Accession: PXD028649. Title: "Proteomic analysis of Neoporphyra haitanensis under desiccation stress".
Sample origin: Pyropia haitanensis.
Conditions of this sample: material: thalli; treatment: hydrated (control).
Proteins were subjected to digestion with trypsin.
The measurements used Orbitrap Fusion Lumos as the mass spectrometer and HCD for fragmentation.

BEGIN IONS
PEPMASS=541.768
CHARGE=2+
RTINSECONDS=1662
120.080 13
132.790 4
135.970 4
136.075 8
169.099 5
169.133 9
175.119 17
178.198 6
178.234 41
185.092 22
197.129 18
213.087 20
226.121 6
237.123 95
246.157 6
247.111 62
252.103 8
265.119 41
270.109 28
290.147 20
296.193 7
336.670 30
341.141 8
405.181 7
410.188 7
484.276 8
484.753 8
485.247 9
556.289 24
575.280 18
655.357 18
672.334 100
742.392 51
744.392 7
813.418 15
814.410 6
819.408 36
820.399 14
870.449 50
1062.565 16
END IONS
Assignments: y1 +R at 175.119; y3 +FY at 485.247; y4 +A at 556.289; y5 +V at 655.357; y6 +S at 742.392; y7 +A at 813.418; y8 +G at 870.449; b2 +DP at 213.087; b3 +G at 270.109; b4 +A at 341.141; b3-H2O at 252.103; a2 at 185.092; internal-PGA at 226.121; imm F at 120.080; imm Y at 136.075
Candidates, best first:
* DPGASVAFYR, 99%
Modifications: none | Formula: C49H71N13O15 | Calculated monoisotopic mass: 1081.5193 Da | Share of listed intensity explained: 34% | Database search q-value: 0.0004 | Protein match: Uncharacterized protein (I4F81_003260, A0ACC3BS12) | Measured neutral mass: 1081.521 Da | Residues the ladder does not order: D1-P2, F8-Y9